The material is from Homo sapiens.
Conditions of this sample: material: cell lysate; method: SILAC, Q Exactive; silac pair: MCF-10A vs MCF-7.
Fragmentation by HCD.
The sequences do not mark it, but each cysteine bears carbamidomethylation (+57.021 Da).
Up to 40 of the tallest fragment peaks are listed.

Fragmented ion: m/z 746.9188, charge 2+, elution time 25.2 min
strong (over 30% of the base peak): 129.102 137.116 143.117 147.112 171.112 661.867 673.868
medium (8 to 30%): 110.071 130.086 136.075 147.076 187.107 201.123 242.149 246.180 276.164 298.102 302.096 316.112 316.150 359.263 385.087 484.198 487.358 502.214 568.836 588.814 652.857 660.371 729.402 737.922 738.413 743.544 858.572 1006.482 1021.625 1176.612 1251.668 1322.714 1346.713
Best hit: GIADDYDKKKLVK - 0.99
Modified residues: none
Precursor mass error: -4.4 ppm
Explained intensity: 68%
Backbone bonds with an ion: 10 of 12
Fragment annotation: y1-H2O 129.102; y1-NH3 130.086; imm(Y) 136.075; a2 143.117; y1 147.112; b2 171.112; b3 242.149; y2 246.180; internal-ADD 302.096; y3 359.263; y4 487.358; y9++ 568.836; y11-H2O++ 652.857; y11++ 661.867; b12++ 673.868; prec-H2O++ 737.922; prec-NH3++ 738.413; y6 743.544; y7 858.572; b9 1006.482; y8 1021.625; y11 1322.714; b12 1346.713